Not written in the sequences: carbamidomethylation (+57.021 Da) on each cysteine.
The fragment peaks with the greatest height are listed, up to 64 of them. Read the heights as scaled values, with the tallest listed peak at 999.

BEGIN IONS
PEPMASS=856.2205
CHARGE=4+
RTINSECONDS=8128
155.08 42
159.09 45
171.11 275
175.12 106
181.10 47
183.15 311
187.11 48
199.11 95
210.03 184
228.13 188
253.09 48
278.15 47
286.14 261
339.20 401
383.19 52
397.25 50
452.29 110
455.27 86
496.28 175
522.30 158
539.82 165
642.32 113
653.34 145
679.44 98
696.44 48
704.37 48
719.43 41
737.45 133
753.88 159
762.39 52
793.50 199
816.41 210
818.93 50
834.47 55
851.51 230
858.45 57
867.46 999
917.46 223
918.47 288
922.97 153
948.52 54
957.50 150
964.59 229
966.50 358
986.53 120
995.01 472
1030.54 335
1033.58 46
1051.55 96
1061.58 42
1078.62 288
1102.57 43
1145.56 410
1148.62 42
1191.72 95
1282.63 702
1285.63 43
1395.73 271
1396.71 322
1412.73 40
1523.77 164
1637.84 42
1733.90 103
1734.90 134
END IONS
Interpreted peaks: 175.12 (y1 +R), 948.52 (y16++), 228.13 (b2 +IN), 455.27 (b4 +LN)
Peptide: INLNLGPTPIQIHDLTYMFLS[Formyl]RGQLVKVGR
Certainty: 30%
Close rivals: none of these (70%)

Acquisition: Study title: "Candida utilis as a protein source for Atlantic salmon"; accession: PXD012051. The material is from Salmo salar. Recorded for this sample: material: blood plasma. Digestion protease: trypsin. MS instrument: Q Exactive.